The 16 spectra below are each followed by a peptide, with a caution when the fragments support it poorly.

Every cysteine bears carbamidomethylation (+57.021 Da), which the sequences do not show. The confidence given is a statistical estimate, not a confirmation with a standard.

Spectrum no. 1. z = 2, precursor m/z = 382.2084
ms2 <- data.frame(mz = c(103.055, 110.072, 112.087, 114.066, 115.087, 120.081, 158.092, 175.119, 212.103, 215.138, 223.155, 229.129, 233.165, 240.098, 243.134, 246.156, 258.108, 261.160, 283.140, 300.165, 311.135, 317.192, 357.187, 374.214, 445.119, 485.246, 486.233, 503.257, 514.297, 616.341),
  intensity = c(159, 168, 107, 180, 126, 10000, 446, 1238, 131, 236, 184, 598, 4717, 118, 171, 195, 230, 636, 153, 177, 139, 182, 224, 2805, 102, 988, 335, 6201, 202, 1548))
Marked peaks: nothing assigned
Candidate peptides: no peptide assigned

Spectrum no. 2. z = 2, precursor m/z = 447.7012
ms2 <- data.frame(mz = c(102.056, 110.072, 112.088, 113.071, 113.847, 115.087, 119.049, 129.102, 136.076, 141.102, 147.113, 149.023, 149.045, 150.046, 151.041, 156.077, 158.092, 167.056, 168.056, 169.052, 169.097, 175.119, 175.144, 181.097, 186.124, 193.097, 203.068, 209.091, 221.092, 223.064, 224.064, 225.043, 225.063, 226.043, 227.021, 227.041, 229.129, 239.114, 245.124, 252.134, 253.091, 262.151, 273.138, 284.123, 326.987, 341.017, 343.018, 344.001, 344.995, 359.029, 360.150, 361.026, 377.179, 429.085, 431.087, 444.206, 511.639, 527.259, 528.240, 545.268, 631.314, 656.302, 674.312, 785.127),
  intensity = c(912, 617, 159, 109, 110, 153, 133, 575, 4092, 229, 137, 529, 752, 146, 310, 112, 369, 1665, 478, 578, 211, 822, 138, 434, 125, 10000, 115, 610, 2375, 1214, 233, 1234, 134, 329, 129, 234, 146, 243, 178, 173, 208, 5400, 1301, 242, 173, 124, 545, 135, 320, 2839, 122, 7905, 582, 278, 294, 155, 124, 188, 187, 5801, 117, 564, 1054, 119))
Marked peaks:
y1 +R: 175.119
y2 +S: 262.151
y4 +PW: 545.268
y4++: 273.138
y5 +E: 674.312
y1-NH3: 158.092
y2-NH3: 245.124
y4-H2O: 527.259
y4-NH3: 528.240
y5-H2O: 656.302
b3-CH4SO: 284.123
Imm-E: 102.056
Imm-R-NH3: 112.088
Candidate peptides:
  AM[+15.9949]EPWSR with an M+2 precursor, probability 99%
Formula: C38H57N11O12S
Calculated monoisotopic mass: 891.3909 Da
Share of listed intensity explained: 29%

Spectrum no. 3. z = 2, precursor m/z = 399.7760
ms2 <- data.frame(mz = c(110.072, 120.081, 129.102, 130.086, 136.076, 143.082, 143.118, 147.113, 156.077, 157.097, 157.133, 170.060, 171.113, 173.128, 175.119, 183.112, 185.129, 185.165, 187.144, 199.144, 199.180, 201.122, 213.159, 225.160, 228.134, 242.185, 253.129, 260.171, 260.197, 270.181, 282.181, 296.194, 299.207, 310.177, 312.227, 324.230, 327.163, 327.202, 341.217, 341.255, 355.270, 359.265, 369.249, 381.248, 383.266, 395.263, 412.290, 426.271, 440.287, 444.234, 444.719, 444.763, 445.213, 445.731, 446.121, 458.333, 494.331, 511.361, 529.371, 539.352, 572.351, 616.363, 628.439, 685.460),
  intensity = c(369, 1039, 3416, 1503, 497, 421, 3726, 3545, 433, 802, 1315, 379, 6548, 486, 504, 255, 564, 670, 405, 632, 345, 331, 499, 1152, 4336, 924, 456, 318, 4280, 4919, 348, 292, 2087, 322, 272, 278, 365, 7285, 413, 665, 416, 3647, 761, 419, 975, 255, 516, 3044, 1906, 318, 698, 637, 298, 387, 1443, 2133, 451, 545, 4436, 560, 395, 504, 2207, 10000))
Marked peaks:
y1 +K: 147.113
y2 +I: 260.197
y5 +VGL: 529.371
y6 +V: 628.439
b2 +K[+42.0106]V: 270.181
b3 +V: 369.249
b4 +G: 426.271
b5 +L: 539.352
y1-H2O: 129.102
y1-NH3: 130.086
y3-H2O: 355.270
y4-H2O: 412.290
a1: 143.118
a2: 242.185
a3: 341.255
a5: 511.361
internal-VGLI: 383.266
Candidate peptides:
  K[+42.0106]VVGLIK, probability 98%
Formula: C38H71N9O9
Calculated monoisotopic mass: 797.5375 Da
Share of listed intensity explained: 39%

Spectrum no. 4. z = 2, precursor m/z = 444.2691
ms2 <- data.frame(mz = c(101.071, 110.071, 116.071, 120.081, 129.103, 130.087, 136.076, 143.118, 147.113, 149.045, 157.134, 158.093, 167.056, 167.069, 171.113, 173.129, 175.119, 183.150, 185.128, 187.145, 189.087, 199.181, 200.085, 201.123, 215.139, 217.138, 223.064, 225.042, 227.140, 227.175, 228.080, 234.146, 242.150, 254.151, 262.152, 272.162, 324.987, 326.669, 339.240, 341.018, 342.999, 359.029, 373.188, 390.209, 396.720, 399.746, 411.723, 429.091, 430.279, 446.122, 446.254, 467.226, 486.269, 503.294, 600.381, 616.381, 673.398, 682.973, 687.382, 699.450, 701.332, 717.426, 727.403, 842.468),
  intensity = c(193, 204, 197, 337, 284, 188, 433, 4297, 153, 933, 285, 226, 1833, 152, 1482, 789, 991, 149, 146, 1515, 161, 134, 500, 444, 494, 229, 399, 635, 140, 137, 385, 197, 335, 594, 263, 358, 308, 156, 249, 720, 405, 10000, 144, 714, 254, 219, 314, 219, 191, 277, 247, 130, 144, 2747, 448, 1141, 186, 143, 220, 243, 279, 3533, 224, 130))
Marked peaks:
y1 +R: 175.119
y2 +S: 262.152
y3 +Q: 390.209
y4 +L: 503.294
y5 +I: 616.381
y6 +T: 717.426
b2 +K[+42.0106]T: 272.162
y1-NH3: 158.093
y3-NH3: 373.188
y4-NH3: 486.269
b2-H2O: 254.151
a1: 143.118
Imm-Q: 101.071
Candidate peptides:
  K[+42.0106]TILQSR, probability 75%
  [+42.0106]-KTILQSR, probability 20%

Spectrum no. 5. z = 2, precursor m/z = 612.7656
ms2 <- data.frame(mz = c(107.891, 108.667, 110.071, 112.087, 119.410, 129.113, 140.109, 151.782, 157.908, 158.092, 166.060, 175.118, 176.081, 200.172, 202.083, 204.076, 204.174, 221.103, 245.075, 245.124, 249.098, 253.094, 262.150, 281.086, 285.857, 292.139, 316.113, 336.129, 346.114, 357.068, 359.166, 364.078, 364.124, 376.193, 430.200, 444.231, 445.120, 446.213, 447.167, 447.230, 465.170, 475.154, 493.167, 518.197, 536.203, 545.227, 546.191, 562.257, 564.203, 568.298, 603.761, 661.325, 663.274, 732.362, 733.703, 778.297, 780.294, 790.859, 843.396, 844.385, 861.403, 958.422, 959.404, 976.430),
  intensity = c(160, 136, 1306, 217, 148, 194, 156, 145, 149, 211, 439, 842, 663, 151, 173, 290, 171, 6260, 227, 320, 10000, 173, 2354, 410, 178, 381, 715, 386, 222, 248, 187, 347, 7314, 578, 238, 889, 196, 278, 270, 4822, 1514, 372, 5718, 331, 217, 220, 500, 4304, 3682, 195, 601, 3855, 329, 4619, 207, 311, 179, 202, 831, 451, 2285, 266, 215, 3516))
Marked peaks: nothing assigned
Candidate peptides: no confident match

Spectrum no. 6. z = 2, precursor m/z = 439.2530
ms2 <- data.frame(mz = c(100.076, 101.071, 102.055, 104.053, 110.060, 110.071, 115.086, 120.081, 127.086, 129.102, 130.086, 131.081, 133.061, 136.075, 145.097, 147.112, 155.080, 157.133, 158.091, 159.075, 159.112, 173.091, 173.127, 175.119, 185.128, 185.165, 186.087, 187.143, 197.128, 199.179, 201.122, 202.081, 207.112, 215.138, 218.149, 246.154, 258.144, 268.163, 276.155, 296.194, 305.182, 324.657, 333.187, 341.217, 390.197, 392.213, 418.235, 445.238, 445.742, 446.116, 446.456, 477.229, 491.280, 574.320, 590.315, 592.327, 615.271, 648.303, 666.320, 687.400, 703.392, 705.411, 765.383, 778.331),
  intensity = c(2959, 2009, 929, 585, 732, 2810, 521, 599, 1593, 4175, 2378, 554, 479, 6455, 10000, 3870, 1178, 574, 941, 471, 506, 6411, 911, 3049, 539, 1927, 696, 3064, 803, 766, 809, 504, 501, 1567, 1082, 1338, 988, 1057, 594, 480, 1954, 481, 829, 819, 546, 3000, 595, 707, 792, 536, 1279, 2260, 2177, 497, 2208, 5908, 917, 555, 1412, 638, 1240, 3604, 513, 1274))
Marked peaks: nothing assigned
Candidate peptides: unidentified

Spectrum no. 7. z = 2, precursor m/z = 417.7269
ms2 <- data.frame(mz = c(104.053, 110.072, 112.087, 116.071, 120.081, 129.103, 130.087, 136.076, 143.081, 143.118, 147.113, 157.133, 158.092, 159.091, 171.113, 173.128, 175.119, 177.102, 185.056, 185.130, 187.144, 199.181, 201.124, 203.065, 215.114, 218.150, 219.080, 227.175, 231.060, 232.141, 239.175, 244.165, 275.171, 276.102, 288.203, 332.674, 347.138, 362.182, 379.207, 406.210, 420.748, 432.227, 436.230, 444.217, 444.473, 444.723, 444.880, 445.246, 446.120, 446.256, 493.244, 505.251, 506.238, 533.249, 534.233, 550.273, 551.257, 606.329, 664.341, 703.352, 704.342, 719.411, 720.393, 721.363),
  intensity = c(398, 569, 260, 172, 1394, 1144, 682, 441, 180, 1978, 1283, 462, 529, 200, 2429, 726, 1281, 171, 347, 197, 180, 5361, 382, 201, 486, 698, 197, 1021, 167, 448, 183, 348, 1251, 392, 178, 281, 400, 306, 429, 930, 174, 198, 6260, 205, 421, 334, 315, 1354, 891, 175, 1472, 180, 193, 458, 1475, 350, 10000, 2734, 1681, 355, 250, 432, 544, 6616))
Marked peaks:
y1 +K: 147.113
y2 +A: 218.150
y4 +M[+15.9949]A: 436.230
y5 +D: 551.257
y6 +L: 664.341
y6++: 332.674
y7 +G: 721.363
b2 +IG: 171.113
y1-H2O: 129.103
y1-NH3: 130.087
y2-NH3: 201.124
y5-H2O: 533.249
y5-NH3: 534.233
y7-H2O: 703.352
y7-NH3: 704.342
a2: 143.118
internal-AA: 143.081
internal-M[+15.9949]A: 219.080
Imm-M: 104.053
Candidate peptides:
  IGLDM[+15.9949]AAK, probability 99%
Formula: C35H63N9O12S
Calculated monoisotopic mass: 833.4317 Da
Share of listed intensity explained: 56%

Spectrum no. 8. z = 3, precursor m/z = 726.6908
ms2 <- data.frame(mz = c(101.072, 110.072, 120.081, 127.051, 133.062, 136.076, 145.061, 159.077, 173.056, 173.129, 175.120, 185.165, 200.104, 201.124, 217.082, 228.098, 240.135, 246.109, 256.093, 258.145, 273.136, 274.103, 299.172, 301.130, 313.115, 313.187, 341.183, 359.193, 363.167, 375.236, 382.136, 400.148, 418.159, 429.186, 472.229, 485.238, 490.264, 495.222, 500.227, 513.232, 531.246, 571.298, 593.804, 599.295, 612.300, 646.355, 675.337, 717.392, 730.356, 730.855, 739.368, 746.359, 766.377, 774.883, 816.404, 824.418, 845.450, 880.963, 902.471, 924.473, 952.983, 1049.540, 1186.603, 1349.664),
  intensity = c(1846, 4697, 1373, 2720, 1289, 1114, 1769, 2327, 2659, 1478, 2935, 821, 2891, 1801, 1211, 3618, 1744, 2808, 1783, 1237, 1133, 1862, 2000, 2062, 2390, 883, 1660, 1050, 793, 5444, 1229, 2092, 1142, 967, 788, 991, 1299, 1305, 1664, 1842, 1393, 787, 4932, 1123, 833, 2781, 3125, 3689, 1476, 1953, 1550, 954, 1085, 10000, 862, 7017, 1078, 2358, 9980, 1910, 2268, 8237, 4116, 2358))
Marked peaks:
y1 +R: 175.120
y9: 1186.603
y9++: 593.804
y12++ +TNF: 774.883
y13++ +V: 824.418
y14++ +I: 880.963
y15++ +S: 924.473
y16++ +G: 952.983
b5: 531.246
b8 +VTN: 845.450
y5-NH3++: 299.172
y12-NH3++: 766.377
Imm-F: 120.081
Imm-Y: 136.076
Candidate peptides:
  CLGSIVTNFTY[+79.9663]IDPSVRR, probability 90%
Formula: C92H149N26O31PS
Calculated monoisotopic mass: 2177.0340 Da
Share of listed intensity explained: 29%

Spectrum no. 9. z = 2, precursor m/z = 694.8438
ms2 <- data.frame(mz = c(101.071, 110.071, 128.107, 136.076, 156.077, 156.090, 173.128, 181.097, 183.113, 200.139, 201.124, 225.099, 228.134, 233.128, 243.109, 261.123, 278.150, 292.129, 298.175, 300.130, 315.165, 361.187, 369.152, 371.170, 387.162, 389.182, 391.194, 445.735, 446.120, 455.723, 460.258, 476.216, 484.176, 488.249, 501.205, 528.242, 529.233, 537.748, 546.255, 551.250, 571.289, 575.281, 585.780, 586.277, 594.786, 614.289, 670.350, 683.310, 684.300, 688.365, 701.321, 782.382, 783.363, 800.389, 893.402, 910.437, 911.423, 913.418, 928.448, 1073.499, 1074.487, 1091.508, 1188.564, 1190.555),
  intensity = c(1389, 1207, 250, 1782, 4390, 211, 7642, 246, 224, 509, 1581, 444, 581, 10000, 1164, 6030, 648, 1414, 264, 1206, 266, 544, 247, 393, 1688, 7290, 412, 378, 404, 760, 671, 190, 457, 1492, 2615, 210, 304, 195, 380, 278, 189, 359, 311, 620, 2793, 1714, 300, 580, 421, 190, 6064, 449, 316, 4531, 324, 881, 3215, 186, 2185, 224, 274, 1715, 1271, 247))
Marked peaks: nothing assigned
Candidate peptides: none found

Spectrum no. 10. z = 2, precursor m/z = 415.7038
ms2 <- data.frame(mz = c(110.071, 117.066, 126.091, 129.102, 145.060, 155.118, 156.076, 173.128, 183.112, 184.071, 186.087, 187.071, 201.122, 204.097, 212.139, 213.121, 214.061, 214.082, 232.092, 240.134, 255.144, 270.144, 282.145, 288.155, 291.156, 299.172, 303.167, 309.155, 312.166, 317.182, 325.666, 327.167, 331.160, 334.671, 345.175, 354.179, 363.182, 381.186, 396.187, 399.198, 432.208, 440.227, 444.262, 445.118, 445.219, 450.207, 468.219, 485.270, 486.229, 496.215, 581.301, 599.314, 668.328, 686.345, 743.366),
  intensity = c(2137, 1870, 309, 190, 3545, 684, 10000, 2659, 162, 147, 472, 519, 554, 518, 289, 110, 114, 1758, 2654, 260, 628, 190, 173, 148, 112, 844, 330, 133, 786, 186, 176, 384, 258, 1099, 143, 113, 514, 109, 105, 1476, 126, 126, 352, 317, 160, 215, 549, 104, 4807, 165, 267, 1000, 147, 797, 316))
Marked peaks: nothing assigned
Candidate peptides: none found

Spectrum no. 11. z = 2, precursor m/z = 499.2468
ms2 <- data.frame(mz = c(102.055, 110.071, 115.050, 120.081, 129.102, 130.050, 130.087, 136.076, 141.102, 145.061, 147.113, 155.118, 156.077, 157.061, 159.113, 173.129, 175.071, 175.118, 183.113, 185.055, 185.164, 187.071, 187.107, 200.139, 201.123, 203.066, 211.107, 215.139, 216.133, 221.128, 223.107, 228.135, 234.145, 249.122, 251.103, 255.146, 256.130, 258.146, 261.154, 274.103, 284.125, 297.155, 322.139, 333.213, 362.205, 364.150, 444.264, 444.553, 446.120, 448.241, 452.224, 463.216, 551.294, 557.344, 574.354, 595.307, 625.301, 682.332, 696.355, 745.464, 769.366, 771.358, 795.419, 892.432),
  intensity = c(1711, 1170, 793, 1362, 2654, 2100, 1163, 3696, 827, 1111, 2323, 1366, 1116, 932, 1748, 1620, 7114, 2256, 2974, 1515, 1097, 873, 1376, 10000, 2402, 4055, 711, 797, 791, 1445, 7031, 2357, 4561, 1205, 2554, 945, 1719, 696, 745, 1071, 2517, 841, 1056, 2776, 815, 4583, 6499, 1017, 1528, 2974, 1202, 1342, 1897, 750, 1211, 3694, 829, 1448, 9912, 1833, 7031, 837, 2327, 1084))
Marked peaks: nothing assigned
Candidate peptides: none found

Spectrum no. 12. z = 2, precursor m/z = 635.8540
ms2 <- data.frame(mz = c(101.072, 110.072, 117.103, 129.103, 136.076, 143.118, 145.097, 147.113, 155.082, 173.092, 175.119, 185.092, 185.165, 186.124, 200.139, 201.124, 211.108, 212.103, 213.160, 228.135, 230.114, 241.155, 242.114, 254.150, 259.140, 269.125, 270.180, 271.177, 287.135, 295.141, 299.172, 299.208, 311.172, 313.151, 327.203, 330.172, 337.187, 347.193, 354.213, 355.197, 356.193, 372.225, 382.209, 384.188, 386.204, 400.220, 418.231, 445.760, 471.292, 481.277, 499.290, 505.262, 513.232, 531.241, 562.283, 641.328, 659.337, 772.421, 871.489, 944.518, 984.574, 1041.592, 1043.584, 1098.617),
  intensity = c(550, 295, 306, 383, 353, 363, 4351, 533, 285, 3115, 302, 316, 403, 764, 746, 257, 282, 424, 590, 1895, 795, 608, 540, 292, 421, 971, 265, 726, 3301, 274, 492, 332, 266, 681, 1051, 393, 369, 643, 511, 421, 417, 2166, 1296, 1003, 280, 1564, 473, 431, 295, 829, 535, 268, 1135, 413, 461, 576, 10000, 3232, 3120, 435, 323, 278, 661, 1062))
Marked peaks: nothing assigned
Candidate peptides: no reliable match

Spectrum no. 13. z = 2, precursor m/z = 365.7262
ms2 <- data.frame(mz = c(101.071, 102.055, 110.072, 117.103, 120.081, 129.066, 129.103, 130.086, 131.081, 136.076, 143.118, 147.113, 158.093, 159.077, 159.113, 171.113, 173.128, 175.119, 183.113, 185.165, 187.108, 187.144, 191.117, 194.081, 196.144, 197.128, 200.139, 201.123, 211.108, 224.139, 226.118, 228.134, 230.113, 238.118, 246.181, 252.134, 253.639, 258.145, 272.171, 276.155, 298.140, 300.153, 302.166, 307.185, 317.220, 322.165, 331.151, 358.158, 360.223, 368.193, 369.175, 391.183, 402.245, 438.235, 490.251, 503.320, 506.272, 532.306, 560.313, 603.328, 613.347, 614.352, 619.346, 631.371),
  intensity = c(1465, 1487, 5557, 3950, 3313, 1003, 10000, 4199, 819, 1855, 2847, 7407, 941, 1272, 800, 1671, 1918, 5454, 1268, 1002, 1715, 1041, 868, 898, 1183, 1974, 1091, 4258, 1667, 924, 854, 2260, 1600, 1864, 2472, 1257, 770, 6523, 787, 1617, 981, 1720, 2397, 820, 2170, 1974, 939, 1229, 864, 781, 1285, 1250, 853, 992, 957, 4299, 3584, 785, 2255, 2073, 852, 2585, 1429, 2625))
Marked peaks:
y1 +K: 147.113
y2 +V: 246.181
y3 +A: 317.220
y5 +SV: 503.320
b2 +K[+42.0106]G: 228.134
y1-H2O: 129.103
y1-NH3: 130.086
b2-NH3: 211.108
b3-NH3: 298.140
a1: 143.118
a2: 200.139
internal-SVA: 258.145
Candidate peptides:
  K[+42.0106]GSVAVK, probability 75%
  [+42.0106]-KGSVAVK, probability 20%

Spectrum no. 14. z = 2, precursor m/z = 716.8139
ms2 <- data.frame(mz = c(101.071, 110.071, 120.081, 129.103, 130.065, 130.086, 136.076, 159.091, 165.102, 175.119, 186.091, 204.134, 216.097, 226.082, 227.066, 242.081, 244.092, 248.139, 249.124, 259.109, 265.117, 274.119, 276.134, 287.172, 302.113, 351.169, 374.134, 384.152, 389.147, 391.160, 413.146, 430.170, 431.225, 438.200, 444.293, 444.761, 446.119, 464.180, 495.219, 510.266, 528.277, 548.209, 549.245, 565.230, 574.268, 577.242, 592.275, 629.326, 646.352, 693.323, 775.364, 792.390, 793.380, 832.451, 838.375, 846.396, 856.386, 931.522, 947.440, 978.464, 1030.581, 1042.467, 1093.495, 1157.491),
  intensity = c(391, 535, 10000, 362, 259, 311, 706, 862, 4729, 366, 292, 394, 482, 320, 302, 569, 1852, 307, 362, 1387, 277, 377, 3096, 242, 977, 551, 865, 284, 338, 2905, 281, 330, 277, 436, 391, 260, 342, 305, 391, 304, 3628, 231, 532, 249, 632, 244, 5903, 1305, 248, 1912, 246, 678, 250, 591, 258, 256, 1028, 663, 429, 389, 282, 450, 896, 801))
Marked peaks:
y2 +GK: 204.134
y3 +M[+15.9949]: 351.169
y4 +S: 438.200
y5 +G: 495.219
y6 +P: 592.275
y7 +T: 693.323
y8 +Y: 856.386
y9 +W: 1042.467
y10 +D: 1157.491
b2 +FQ: 276.134
b3 +D: 391.160
b4 +W: 577.242
y1-H2O: 129.103
y1-NH3: 130.086
y3-CH4SO: 287.172
y5-CH4SO: 431.225
y6-CH4SO: 528.277
y6-H2O: 574.268
y7-CH4SO: 629.326
y8-CH4SO: 792.390
y8-H2O: 838.375
y9-CH4SO: 978.464
y10-CH4SO: 1093.495
b2-NH3: 259.109
b3-NH3: 374.134
a2: 248.139
a4: 549.245
internal-QD-CO: 216.097
internal-QD: 244.092
internal-YT: 265.117
internal-DW-CO: 274.119
internal-DW: 302.113
internal-PGSM[+15.9949]: 389.147
internal-QDW: 430.170
Imm-Q: 101.071
Imm-F: 120.081
Imm-Y: 136.076
Imm-W: 159.091
y8-CH4SO iso1: 793.380
Candidate peptides:
  FQDWYTPGSM[+15.9949]GK, probability 99%
Formula: C65H89N15O20S
Calculated monoisotopic mass: 1431.6129 Da
Share of listed intensity explained: 78%

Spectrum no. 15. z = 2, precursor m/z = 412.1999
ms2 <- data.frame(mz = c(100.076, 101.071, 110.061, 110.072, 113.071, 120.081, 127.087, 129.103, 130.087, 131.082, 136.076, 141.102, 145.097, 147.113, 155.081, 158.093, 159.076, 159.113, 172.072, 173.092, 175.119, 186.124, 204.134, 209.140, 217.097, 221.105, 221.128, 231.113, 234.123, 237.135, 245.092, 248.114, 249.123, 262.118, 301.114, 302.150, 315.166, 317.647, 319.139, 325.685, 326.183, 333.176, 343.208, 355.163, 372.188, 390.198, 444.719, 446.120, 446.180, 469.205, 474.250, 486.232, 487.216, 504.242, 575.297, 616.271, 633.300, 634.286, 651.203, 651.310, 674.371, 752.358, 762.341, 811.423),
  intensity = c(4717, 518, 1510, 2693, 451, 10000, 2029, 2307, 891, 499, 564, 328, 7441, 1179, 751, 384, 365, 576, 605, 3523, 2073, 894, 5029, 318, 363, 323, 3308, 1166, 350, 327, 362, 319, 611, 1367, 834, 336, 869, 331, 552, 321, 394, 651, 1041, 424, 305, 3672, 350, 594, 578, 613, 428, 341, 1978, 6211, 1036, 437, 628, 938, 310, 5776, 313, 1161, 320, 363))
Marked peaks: nothing assigned
Candidate peptides: no peptide assigned

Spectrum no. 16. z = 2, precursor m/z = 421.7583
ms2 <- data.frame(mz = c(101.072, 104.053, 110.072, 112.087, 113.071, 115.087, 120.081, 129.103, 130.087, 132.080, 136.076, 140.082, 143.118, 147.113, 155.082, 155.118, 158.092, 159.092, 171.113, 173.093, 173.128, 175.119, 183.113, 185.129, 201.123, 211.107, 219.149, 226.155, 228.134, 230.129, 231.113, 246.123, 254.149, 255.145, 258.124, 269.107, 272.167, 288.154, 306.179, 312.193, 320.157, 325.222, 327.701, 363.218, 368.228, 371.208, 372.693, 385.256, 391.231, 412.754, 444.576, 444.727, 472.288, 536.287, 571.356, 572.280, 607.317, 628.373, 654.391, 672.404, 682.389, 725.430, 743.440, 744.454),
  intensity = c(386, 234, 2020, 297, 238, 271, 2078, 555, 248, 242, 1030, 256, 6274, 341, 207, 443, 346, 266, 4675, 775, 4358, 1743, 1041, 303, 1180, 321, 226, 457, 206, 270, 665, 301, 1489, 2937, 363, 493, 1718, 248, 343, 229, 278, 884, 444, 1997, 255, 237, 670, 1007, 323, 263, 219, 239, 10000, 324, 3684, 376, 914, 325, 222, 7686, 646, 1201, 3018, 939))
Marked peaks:
y1 +R: 175.119
y4 +VTP: 472.288
y6 +TV: 672.404
y1-NH3: 158.092
y2-NH3: 255.145
y4-NH3++: 228.134
y6-H2O: 654.391
y6-H2O++: 327.701
b2-H2O: 254.149
a1: 143.118
parent-H2O++: 412.754
internal-TV-CO: 173.128
internal-TV-H2O: 183.113
internal-TV: 201.123
Imm-R-NH3: 112.087
Candidate peptides:
  K[+42.0106]TVVTPR, probability 70%
  [+42.0106]-KTVVTPR, probability 30%

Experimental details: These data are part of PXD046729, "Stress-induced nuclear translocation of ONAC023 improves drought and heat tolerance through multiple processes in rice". The sample is from Oryza sativa. The study asks how the rice NAC transcription factor ONAC023 is moved into the nucleus under drought and heat stress. Anti-FLAG immunoprecipitation followed by mass spectrometry was done on seedlings of a line overexpressing FLAG-tagged ONAC023 and on wild-type seedlings, after drought or heat stress, in two repeats, to find interacting proteins. Seedlings crosslinked with EGS and formaldehyde, proteins extracted and immunoprecipitated with anti-FLAG magnetic beads, eluted, briefly run on SDS-PAGE, in-gel trypsin digestion; LC-MS/MS on Orbitrap Velos Pro. The experiment used LTQ Orbitrap Velos as its mass spectrometer.